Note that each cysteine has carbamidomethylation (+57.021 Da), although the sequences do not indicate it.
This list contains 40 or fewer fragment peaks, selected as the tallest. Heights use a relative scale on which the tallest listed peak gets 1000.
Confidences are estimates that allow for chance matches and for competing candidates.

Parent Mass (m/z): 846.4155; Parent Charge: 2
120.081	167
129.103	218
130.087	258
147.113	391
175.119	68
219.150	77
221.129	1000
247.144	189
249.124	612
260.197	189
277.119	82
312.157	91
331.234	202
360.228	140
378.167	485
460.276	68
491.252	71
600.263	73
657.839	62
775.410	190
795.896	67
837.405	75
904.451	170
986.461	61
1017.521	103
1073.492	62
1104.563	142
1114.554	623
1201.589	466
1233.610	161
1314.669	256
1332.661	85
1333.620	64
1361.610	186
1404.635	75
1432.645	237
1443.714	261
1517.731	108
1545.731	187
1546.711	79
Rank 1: TFELSPSWYVEALK with a sodium ion in place of a proton (+21.982 Da) (unlocalised)
P(correct): 90%
Precursor neutral mass: 1690.816 Da
Interpreted peaks:
120.081	167 imm(F)
129.103	218 y1-H2O
130.087	258 y1-NH3
147.113	391 y1
175.119	68 ?
219.150	77 ?
221.129	1000 a2
247.144	189 ?
249.124	612 b2
260.197	189 y2
277.119	82 FE internal
312.157	91 ?
331.234	202 y3
360.228	140 ?
378.167	485 b3
460.276	68 ?
491.252	71 b4
600.263	73 ?
657.839	62 y11++
775.410	190 ?
795.896	67 y13++
837.405	75 ?
904.451	170 ?
986.461	61 ?
1017.521	103 ?
1073.492	62 ?
1104.563	142 ?
1114.554	623 y9
1201.589	466 y10
1233.610	161 ?
1314.669	256 y11
1332.661	85 ?
1333.620	64 ?
1361.610	186 b11
1404.635	75 ?
1432.645	237 b12
1443.714	261 y12
1517.731	108 a13
1545.731	187 b13
1546.711	79 ?

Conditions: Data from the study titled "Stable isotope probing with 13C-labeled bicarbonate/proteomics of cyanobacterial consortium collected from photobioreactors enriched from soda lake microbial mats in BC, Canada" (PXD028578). The biological material was derived from Phormidium sp. OSCR. Sample conditions: material: cell pellet; treatment: 13C-bicarbonate (2% 13C); setting: stirred photobioreactor, 16:8 h light:dark. The digestion used trypsin. The instrument was Q Exactive, and the fragmentation method was HCD.